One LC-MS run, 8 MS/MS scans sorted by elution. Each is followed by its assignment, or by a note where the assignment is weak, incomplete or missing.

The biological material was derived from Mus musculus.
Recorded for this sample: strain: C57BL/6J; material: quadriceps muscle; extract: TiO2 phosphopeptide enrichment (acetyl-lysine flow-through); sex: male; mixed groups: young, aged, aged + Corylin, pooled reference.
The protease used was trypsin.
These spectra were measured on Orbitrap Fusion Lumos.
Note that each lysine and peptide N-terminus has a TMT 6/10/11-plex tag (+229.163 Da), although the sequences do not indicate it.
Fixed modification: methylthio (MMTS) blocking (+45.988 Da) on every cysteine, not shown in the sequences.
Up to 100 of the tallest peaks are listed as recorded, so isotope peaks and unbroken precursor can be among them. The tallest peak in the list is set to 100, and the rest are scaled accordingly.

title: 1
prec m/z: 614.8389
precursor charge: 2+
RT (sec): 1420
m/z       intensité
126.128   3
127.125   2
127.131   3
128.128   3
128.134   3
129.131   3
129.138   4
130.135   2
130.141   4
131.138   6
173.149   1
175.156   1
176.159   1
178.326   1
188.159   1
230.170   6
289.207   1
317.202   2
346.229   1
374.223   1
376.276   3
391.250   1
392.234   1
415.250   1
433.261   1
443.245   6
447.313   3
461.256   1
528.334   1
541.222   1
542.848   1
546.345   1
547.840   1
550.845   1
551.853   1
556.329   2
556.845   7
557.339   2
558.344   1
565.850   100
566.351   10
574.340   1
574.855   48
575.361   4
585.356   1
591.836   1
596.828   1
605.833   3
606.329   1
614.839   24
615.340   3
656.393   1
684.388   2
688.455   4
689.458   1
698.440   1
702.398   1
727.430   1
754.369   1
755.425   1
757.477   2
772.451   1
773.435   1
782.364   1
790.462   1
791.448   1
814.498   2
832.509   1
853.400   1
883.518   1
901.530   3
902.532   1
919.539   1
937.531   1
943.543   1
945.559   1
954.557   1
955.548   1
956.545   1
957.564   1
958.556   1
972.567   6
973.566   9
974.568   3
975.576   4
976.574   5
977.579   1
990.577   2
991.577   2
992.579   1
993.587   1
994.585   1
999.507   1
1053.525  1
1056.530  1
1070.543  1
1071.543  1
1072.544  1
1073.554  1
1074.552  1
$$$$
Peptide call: SGS[Phospho]IQAK
Confidence: high
Intensity explained: 63%; Bond coverage: 5 of 6; Protein's organism: Mus musculus
Peak assignments: parent-H3PO4++ at 565.850, parent++ at 614.839, parent-H3PO4++ 13C at 566.351, tag ion at 230.170, reporter at 131.138, b3-H3PO4+ at 443.245, reporter at 130.141, y4+ at 688.455, reporter at 129.138, reporter at 126.128, reporter at 129.131, y2+ at 447.313, parent-H2O++ at 605.833, y1+ at 376.276, reporter at 127.131, reporter at 128.128, parent++ 13C at 615.340, reporter at 128.134, b4-H3PO4+ at 556.329, reporter at 130.135, b5-H3PO4+ at 684.388, reporter at 127.125, y6-H3PO4+ at 814.498, b1+ at 317.202, y5-H3PO4+ at 757.477, b2+ at 374.223, b6-H3PO4+ at 755.425, b5+ at 782.364, a1+ at 289.207, b6+ at 853.400, a2+ at 346.229, y4+ 13C at 689.458, b3+ at 541.222, a5+ at 754.369

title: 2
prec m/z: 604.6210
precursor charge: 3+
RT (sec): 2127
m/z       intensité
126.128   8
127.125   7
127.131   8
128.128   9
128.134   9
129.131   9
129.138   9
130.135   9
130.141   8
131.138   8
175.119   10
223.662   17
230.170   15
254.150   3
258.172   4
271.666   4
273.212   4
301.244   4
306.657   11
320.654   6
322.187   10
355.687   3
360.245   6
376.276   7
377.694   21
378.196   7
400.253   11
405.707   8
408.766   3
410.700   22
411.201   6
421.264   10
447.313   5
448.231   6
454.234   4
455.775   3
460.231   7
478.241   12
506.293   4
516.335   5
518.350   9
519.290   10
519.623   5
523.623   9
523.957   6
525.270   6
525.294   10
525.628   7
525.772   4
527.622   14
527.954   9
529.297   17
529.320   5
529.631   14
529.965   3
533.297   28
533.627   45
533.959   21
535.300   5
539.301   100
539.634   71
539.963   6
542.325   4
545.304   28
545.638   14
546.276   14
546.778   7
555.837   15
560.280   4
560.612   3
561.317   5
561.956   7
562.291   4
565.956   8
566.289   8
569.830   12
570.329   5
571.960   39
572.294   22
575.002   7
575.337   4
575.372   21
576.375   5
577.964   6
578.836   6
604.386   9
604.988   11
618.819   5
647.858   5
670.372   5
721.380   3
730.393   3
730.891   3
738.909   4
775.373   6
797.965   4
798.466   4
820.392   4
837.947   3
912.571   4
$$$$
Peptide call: LGERRS[Phospho]IDSS[Phospho]FR
Confidence: low
Other contenders: LGERRS[Phospho]IDS[Phospho]SFR (very low)
The doubt is over which residue is modified.
Protein's organism: Mus musculus
Peak assignments under the best match: parent-H3PO4+++ at 571.960, parent-H3PO4+++ 13C at 572.294, tag ion at 230.170, b8-H3PO4++ at 569.830, y4-H3PO4+ at 478.241, y1+ at 175.119, y2+ at 322.187, b5++ at 421.264, reporter at 129.131, reporter at 129.138, reporter at 130.135, reporter at 128.128, reporter at 128.134, reporter at 130.141, reporter at 127.131, reporter at 126.128, reporter at 131.138, reporter at 127.125, b3+ at 529.320, b8-H3PO4++ 13C at 570.329, b8++ at 618.819, b6-H3PO4++ at 455.775

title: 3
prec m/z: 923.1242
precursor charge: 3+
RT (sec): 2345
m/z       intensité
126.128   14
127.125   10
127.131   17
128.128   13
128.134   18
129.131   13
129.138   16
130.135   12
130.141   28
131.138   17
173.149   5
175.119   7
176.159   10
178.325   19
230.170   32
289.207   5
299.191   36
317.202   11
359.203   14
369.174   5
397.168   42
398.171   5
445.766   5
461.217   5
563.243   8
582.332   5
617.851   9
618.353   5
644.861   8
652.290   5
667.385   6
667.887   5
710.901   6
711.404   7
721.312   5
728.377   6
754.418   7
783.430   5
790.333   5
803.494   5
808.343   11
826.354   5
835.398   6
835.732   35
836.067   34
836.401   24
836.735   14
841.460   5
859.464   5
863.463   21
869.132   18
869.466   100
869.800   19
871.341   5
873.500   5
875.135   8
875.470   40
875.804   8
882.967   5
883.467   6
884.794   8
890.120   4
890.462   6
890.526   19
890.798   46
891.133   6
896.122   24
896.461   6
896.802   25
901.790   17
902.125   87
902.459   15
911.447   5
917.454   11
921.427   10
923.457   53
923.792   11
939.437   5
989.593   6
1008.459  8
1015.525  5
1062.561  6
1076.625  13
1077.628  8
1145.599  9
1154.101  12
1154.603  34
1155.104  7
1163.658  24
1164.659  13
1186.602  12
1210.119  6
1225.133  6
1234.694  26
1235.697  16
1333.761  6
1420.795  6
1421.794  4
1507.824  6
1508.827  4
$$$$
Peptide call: S[Phospho]PSASSLSSM[Oxidation]SSVASSVSSKPSR
Confidence: high
Intensity explained: 41%; Bond coverage: 15 of 22; Protein's organism: Mus musculus
Peak assignments: b1+ at 397.168, tag ion at 230.170, reporter at 130.141, y10+ at 1234.694, y9+ at 1163.658, y6+ at 890.526, reporter at 128.134, parent-CH4SO+++ at 901.790, reporter at 127.131, reporter at 131.138, reporter at 129.138, y10+ 13C at 1235.697, y3+ at 359.203, reporter at 126.128, y9+ 13C at 1164.659, y8+ at 1076.625, reporter at 129.131, reporter at 128.128, reporter at 130.135, parent-NH3+++ at 917.454, b6-H2O+ at 808.343, b7-H2O+ at 921.427, reporter at 127.125, y10++ at 617.851, b3-H2O+ at 563.243, b8-H2O+ at 1008.459, y8+ 13C at 1077.628, y12++ 13C at 711.404, y1+ at 175.119, y13++ at 754.418, b6-H3PO4+ at 728.377, y12+ at 1420.795, y12++ at 710.901, y11++ at 667.385, y13+ at 1507.824, y11+ at 1333.761, y7+ at 989.593, b7+ at 939.437, y10++ 13C at 618.353, y9++ at 582.332, b9-H3PO4+ at 1015.525, b4+ at 652.290, y11++ 13C at 667.887, b1+ 13C at 398.171, b6+ at 826.354, y5+ at 803.494, y6++ at 445.766, b5-H2O+ at 721.312, a1+ at 369.174, b7-H3PO4+ at 841.460, a7+ at 911.447, y6-NH3+ at 873.500, y13+ 13C at 1508.827, y12+ 13C at 1421.794

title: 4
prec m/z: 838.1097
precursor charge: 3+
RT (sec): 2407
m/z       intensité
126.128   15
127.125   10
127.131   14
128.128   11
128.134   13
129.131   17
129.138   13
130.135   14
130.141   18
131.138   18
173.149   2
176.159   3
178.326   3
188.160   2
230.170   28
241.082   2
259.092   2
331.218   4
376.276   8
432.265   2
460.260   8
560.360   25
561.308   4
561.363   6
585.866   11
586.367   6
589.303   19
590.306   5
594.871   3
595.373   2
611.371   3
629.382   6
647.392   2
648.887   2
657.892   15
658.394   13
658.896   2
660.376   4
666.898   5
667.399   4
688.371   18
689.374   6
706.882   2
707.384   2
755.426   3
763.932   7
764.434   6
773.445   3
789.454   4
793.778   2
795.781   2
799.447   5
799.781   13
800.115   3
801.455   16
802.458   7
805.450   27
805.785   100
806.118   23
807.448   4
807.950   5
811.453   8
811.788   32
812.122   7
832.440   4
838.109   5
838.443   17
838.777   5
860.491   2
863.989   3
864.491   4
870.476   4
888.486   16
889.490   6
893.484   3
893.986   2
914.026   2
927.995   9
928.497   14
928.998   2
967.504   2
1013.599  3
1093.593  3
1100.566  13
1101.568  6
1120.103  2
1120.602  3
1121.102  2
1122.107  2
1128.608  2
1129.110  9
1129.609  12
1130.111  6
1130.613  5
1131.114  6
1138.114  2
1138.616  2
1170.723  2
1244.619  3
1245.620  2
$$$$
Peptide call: TEEVLSPDGSPSKS[Phospho]PSK
Confidence: fairly high
Intensity explained: 61%; Bond coverage: 10 of 16; Protein's organism: Mus musculus
Peak assignments: tag ion at 230.170, parent-H3PO4+++ at 805.450, y3+ at 560.360, b3+ at 589.303, reporter at 131.138, reporter at 130.141, b4+ at 688.371, reporter at 129.131, b5+ at 801.455, b6+ at 888.486, reporter at 126.128, y9-H3PO4++ at 657.892, reporter at 130.135, b14-H3PO4++ 13C at 928.497, reporter at 127.131, reporter at 129.138, reporter at 128.134, b8+ at 1100.566, y9-H3PO4++ 13C at 658.394, y7-H3PO4++ at 585.866, reporter at 128.128, reporter at 127.125, b14-H3PO4++ at 927.995, y1+ at 376.276, b2+ at 460.260, b5+ 13C at 802.458, y11-H3PO4++ at 763.932, b6+ 13C at 889.490, b4+ 13C at 689.374, y11-H3PO4++ 13C at 764.434, b8+ 13C at 1101.568, y7-H3PO4++ 13C at 586.367, y3+ 13C at 561.363, y4-H3PO4+ at 629.382, y12-H3PO4++ 13C at 807.950, parent+++ at 838.109, b3+ 13C at 590.306, y12-H3PO4++ at 807.448, parent-NH3+++ at 832.440, a3+ at 561.308, b1+ at 331.218, b6-H2O+ at 870.476, a4+ at 660.376, y13-H3PO4++ 13C at 864.491, b10+ at 1244.619, y13-H3PO4++ at 863.989, b14-H3PO4++ 13C2 at 928.998, y9++ 13C at 707.384, y9++ at 706.882, y7-H3PO4+ at 1170.723, int. EE at 259.092, b10+ 13C at 1245.620, a6+ at 860.491, int. EE-H2O at 241.082, a2+ at 432.265, y9-H3PO4++ 13C2 at 658.896

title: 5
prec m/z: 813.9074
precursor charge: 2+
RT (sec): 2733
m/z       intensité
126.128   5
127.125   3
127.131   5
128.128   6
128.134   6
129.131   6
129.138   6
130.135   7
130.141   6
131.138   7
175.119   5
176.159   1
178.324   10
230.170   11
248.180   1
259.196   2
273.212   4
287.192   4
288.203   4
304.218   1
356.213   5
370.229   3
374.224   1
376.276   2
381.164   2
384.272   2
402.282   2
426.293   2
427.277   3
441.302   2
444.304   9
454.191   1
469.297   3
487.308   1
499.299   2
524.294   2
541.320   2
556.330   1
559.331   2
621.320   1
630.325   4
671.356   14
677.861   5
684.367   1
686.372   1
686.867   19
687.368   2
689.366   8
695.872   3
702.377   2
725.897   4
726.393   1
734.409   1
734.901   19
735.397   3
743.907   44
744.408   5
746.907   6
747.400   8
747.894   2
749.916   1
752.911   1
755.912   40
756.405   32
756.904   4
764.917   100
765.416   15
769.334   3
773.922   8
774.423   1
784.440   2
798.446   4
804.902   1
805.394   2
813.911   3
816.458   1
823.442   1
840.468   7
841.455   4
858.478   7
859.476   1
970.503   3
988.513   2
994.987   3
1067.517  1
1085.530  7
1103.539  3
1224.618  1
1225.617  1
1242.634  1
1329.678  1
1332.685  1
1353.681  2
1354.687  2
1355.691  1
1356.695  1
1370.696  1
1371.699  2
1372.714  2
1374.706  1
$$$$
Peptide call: GS[Phospho]LSDLGEDRLR
Confidence: low
Other contenders: GSLS[Phospho]DLGEDRLR (low)
The doubt is over which residue is modified.
Protein's organism: Mus musculus
Peak assignments under the best match: parent-H3PO4++ at 764.917, parent-H3PO4++ 13C at 765.416, b5-H3PO4+ at 671.356, tag ion at 230.170, y3+ at 444.304, reporter at 131.138, b9-H3PO4+ at 1085.530, y7-H2O+ at 840.468, reporter at 130.135, y7+ at 858.478, reporter at 129.131, reporter at 128.128, reporter at 130.141, reporter at 128.134, reporter at 129.138, reporter at 127.131, y1+ at 175.119, reporter at 126.128, b2-H3PO4+ at 356.213, b11-H3PO4++ at 677.861, b1+ at 287.192, y2+ at 288.203, b7-H3PO4+ at 841.455, reporter at 127.125, b3-H3PO4+ at 469.297, b8-H3PO4+ at 970.503, b5+ at 769.334, parent++ at 813.911, y3-NH3+ at 427.277, parent-NH3++ at 805.394, y4+ at 559.331, y3-H2O+ at 426.293, b6-H3PO4+ at 784.440, y4-H2O+ at 541.320, a1+ at 259.196, y7+ 13C at 859.476, b10-H3PO4++ at 621.320, y11-H3PO4+ at 1242.634, b4-H3PO4+ at 556.330, b2+ at 454.191, parent-H2O++ at 804.902

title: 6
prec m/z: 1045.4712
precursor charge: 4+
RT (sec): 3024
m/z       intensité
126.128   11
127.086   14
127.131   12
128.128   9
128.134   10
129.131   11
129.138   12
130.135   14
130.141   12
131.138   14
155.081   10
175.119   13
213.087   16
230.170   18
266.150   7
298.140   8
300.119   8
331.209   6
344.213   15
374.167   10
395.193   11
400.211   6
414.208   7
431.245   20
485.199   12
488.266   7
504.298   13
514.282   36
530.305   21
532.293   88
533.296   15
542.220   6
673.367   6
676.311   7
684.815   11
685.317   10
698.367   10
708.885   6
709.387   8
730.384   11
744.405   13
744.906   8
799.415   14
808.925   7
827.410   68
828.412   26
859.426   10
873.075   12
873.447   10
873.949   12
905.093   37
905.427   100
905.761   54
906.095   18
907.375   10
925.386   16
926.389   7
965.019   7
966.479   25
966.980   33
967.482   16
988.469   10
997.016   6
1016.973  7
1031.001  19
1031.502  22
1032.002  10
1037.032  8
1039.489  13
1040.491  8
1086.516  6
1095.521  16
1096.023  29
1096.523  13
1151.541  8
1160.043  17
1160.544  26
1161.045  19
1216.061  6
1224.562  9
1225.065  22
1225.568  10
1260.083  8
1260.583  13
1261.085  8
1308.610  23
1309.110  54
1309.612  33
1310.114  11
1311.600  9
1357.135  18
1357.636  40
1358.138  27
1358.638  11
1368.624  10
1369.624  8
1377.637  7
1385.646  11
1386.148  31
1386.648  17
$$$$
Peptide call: NST[Phospho]PSEPDSGQGPPAEEEEGEEEAAKEEAEAQGVR
Confidence: medium
Other contenders: NSTPS[Phospho]EPDSGQGPPAEEEEGEEEAAKEEAEAQGVR (very low)
The doubt is over which residue is modified.
Protein's organism: Mus musculus
Peak assignments under the best match: y23+++ 13C at 905.427, b6-H3PO4+ at 827.410, y22++ 13C at 1309.110, y23+++ 13C2 at 905.761, y23++ 13C at 1357.636, y23+++ at 905.093, b3-H3PO4+ at 514.282, y22++ 13C2 at 1309.612, y16++ 13C at 966.980, y24++ 13C at 1386.148, y18++ 13C at 1096.023, y23++ 13C2 at 1358.138, y19++ 13C at 1160.544, b6-H3PO4+ 13C at 828.412, y16++ at 966.479, y22++ at 1308.610, y20++ 13C at 1225.065, y17++ 13C at 1031.502, y5+ at 530.305, b2+ at 431.245, y17++ at 1031.001, y19++ 13C2 at 1161.045, tag ion at 230.170, y23+++ 13C3 at 906.095, y23++ at 1357.135, y24++ 13C2 at 1386.648, y19++ at 1160.043, y16++ 13C2 at 967.482, b6+ at 925.386, y18++ at 1095.521, int. PD at 213.087, b1+ at 344.213, reporter at 131.138, int. GP-CO at 127.086, reporter at 130.135, b8-H3PO4+ at 1039.489, y21++ 13C at 1260.583, y12++ at 744.405, y18++ 13C2 at 1096.523, y1+ at 175.119, y14++ 13C at 873.949, reporter at 129.138, reporter at 127.131, reporter at 130.141, int. PDSGQ at 485.199, y22++ 13C3 at 1310.114, int. PPAE at 395.193, y24++ at 1385.646, y23++ 13C3 at 1358.638, y7+ at 730.384, reporter at 126.128, reporter at 129.131, int. GP at 155.081, y17++ 13C2 at 1032.002, b5-H3PO4+ at 698.367, b6-H2O+ at 907.375, y8+ at 859.426, b12-H3PO4+ at 1368.624, y14++ at 873.447, reporter at 128.134, y9+ at 988.469, y20++ 13C2 at 1225.568, y20++ at 1224.562, reporter at 128.128, b11-H3PO4+ at 1311.600, int. PDS at 300.119, int. PAE at 298.140, y12++ 13C at 744.906, y21++ at 1260.083, y11++ 13C at 709.387, b12-H3PO4+ 13C at 1369.624, b8-H3PO4+ 13C at 1040.491, y21++ 13C2 at 1261.085, y13++ at 808.925, b6+ 13C at 926.389, int. PPA at 266.150, y10++ at 673.367, y3+ at 331.209, int. PDSGQG at 542.220, y11++ at 708.885, y18-H2O++ at 1086.516, y20-NH3++ at 1216.061

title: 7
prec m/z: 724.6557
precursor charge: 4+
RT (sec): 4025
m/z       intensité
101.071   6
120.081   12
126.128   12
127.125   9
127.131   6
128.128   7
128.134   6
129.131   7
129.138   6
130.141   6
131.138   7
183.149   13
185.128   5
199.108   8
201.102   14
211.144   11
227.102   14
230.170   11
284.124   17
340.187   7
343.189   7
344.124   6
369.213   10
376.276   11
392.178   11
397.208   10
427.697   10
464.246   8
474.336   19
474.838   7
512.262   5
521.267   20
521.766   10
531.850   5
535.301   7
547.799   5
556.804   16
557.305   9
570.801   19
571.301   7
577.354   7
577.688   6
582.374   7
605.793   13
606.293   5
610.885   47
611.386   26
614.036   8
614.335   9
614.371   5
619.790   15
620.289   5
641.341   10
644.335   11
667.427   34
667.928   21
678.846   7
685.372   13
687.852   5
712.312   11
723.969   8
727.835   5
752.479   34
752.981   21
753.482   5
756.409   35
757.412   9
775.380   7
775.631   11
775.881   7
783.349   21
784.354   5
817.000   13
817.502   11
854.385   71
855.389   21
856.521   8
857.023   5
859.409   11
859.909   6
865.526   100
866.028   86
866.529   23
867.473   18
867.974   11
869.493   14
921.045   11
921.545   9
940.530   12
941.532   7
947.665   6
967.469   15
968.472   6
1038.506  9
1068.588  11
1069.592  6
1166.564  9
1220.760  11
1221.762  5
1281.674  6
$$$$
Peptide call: SVS[Phospho]EAALAQPEGLLGTDTLKK
Confidence: fairly high
Intensity explained: 72%; Bond coverage: 14 of 20; Protein's organism: Mus musculus
Peak assignments: y12++ at 865.526, y12++ 13C at 866.028, b6+ at 854.385, y7++ at 610.885, b6-H3PO4+ at 756.409, y8++ at 667.427, y10++ at 752.479, y7++ 13C at 611.386, y12++ 13C2 at 866.529, y8++ 13C at 667.928, b5+ at 783.349, y10++ 13C at 752.981, b6+ 13C at 855.389, y4++ at 474.336, int. PEG at 284.124, b7+ at 967.469, int. PE at 227.102, b7-H3PO4+ at 869.493, y11++ at 817.000, b5-H3PO4+ at 685.372, b8-H3PO4+ at 940.530, reporter at 126.128, b9-H3PO4+ at 1068.588, y13-NH3++ at 921.045, tag ion at 230.170, y1+ at 376.276, y11++ 13C at 817.502, y7+ at 1220.760, b4+ at 712.312, int. PEGL at 397.208, y13-NH3++ 13C at 921.545, reporter at 127.125, b8+ at 1038.506, b9+ at 1166.564, b4-H3PO4+ at 614.335, b6-H3PO4+ 13C at 757.412, y12-H2O++ at 856.521, int. PE-CO at 199.108, reporter at 129.131, y12+++ at 577.354, y4++ 13C at 474.838, reporter at 128.128, y6++ at 582.374, b8-H3PO4+ 13C at 941.532, reporter at 131.138, y4+ at 947.665, imm. Q at 101.071, b7+ 13C at 968.472, reporter at 129.138, y12+++ 13C at 577.688, reporter at 130.141, reporter at 127.131, b9-H3PO4+ 13C at 1069.592, reporter at 128.134, b5+ 13C at 784.354, y5++ at 531.850, y12-H2O++ 13C at 857.023, y10++ 13C2 at 753.482, int. AL at 185.128, y7+ 13C at 1221.762

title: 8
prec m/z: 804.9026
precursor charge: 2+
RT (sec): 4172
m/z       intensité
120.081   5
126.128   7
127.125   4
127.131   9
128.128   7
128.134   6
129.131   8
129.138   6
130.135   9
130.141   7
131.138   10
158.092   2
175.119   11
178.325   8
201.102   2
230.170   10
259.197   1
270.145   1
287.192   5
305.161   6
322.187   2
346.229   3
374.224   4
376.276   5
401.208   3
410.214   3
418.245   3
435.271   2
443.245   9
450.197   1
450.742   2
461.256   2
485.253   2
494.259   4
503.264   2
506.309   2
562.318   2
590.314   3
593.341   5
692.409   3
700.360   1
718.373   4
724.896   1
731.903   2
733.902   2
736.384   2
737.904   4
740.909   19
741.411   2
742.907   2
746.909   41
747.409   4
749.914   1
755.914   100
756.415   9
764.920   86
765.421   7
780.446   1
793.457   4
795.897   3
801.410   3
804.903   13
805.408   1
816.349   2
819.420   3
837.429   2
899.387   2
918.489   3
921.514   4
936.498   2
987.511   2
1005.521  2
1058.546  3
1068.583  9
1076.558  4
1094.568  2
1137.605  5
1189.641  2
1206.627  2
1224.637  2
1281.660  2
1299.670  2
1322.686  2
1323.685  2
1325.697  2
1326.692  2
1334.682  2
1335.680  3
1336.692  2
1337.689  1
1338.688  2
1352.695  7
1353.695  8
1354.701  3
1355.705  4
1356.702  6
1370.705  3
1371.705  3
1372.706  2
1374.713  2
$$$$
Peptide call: GSS[Phospho]FQTVSALFR
Confidence: fairly high
Intensity explained: 53%; Bond coverage: 11 of 11
Peak assignments: parent-H3PO4++ at 755.914, parent++ at 804.903, y1+ at 175.119, tag ion at 230.170, reporter at 131.138, reporter at 127.131, b3-H3PO4+ at 443.245, y9+ at 1068.583, parent-H3PO4++ 13C at 756.415, reporter at 130.135, reporter at 129.131, reporter at 130.141, reporter at 126.128, reporter at 128.128, reporter at 128.134, y2-NH3+ at 305.161, reporter at 129.138, b1+ at 287.192, imm. F at 120.081, y10-H3PO4+ at 1137.605, y5+ at 593.341, b5-H3PO4+ at 718.373, y7+ at 793.457, b2+ at 374.224, b9-H3PO4+ at 1076.558, reporter at 127.125, y8+ at 921.514, y6+ at 692.409, parent-H2O++ at 795.897, a2+ at 346.229, b6-H3PO4+ at 819.420, b4-H3PO4+ at 590.314, b7-H3PO4+ at 918.489, y3-NH3+ at 418.245, b10-H3PO4+ at 1189.641, y1-NH3+ at 158.092, b8-H3PO4+ at 1005.521, b6-H2O+ at 899.387, y2+ at 322.187, y3+ at 435.271, b5+ at 816.349, y4+ at 506.309, y11-H3PO4+ at 1224.637, y8++ at 461.256, a1+ at 259.197, parent++ 13C at 805.408